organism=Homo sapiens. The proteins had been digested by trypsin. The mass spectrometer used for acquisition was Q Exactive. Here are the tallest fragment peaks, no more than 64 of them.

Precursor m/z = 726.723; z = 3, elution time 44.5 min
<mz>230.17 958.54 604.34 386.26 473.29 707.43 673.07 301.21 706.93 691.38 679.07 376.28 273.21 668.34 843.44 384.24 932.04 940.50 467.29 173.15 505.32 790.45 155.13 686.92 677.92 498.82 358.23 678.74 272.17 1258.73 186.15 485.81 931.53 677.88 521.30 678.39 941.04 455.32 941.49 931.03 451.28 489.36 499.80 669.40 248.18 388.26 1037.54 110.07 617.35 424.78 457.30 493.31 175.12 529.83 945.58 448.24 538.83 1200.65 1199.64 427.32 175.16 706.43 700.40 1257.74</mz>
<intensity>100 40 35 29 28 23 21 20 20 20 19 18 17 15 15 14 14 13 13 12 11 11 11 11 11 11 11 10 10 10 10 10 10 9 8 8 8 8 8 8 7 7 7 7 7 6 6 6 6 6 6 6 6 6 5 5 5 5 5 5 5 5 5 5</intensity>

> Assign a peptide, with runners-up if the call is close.
[+229.1629]-AM[+15.9949]HT[+79.9663]PK[+229.1629]PAVGEEK[+229.1629]
Estimated confidence: 0.99

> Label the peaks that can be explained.
ion	m/z
H immonium	110.07
whole tag	230.17
a1+	273.21
b1+	301.21
y1+	376.28
b2-CH4SO+	384.24
b2+	448.24
y2+	505.32
b3-CH4SO+	521.30
b4-H3PO4+	668.34
y4+	691.38
y9++	706.93
y9++ iso1	707.43
y5+	790.45
y7+	958.54

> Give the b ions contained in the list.
b1 and b2.

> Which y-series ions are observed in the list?
y1, y2, y4, y5, y7 and y9.

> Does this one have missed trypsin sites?
No missed cleavages.